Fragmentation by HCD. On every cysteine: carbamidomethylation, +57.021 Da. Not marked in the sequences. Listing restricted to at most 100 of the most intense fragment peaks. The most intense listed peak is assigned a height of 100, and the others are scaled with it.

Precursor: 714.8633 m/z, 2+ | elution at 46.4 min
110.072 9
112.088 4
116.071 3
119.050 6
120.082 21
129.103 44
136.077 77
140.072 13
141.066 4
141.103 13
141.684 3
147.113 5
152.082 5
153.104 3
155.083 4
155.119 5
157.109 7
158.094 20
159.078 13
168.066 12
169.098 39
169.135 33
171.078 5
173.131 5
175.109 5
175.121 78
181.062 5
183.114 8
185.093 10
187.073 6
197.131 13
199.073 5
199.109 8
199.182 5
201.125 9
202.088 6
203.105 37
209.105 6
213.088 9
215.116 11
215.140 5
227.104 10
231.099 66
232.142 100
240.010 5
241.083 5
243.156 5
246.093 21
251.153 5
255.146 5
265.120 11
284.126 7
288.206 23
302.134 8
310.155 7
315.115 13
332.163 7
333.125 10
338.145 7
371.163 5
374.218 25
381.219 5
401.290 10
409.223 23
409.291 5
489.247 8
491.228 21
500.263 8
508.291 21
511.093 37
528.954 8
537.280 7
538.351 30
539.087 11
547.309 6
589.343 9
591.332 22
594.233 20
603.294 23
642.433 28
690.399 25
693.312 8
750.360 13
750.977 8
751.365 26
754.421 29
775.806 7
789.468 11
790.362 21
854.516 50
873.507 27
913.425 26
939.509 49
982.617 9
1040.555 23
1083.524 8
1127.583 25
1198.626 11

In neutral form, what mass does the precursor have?
(m/z − 1.00728) × 2 = 1427.712 Da.

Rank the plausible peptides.
TEASTGQSQ[+0.9840]HLIR [95%]

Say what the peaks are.
110.072 [immonium H], 112.088 [immonium R-NH3], 157.109 [y1-H2O], 158.094 [y1-NH3], 175.121 [y1], 203.105 [a2], 213.088 [b2-H2O], 231.099 [b2], 284.126 [b3-H2O], 288.206 [y2], 302.134 [b3], 371.163 [b4-H2O], 401.290 [y3], 538.351 [y4], 754.421 [y6], 939.509 [y8], 1040.555 [y9], 1127.583 [y10], 1198.626 [y11]

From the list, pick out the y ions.
y1, y2, y3, y4, y6, y8, y9, y10 and y11.

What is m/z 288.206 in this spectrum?
The identity of the m/z 288.206 peak is y2: the last 2 residues (IR), charge 1+.